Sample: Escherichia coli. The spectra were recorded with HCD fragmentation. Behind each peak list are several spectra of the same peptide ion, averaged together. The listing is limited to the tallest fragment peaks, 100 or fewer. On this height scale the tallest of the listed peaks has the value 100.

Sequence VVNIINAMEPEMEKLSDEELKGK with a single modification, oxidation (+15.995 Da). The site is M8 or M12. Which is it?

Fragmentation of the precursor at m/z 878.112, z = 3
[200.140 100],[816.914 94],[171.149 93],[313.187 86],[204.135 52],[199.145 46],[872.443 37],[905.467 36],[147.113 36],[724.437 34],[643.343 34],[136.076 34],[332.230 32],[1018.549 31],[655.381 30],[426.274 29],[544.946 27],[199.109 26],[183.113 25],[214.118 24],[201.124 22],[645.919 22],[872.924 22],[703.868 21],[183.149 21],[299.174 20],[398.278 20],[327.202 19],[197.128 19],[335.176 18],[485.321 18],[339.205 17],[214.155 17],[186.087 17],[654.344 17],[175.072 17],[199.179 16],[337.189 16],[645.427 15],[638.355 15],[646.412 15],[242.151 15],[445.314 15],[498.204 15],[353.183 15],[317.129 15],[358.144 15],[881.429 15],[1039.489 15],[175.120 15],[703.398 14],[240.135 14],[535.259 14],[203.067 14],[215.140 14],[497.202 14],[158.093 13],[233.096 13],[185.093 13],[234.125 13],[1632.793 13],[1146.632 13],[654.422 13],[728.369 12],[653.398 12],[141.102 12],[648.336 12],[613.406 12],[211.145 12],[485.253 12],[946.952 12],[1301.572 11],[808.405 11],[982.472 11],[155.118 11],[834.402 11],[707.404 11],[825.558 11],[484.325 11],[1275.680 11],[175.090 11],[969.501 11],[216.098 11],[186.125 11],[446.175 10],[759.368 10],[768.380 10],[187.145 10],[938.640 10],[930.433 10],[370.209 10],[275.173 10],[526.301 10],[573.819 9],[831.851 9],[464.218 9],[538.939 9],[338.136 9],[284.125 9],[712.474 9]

A modification at M8 accounts for y12^2+ at 703.868, y14^2+ at 816.914 and y15^2+ at 881.429, whereas one at M12 does not. M8 is the site: VVNIINAM(ox)EPEMEKLSDEELKGK.

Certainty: 99%
Assignments:
y1	147.113
internal-NA-28	158.093
a2	171.149
internal-SD-28	175.072
internal-LS-18	183.113
internal-NA	186.087
y2-18	186.125
b2	199.145
internal-LS	201.124
internal-SD	203.067
y2	204.135
internal-VN	214.118
internal-INA	299.174
b3	313.187
internal-VNI	327.202
y3	332.230
internal-PEM	358.144
a4	398.278
b4	426.274
y4	445.314
y10^2+	573.819
y11^2+	638.355
b6	653.398
y6	703.398
y12^2+	703.868
b7-17	707.404
b7	724.437
internal-PEMEKL	728.369
y13-18^2+	759.368
y13^2+	768.380
y14-17^2+	808.405
y14^2+	816.914
p-17^3+	872.443
y15-17^2+	872.924
y15^2+	881.429
y8	905.467
y9	1018.549
y10	1146.632
y11	1275.680
y14	1632.793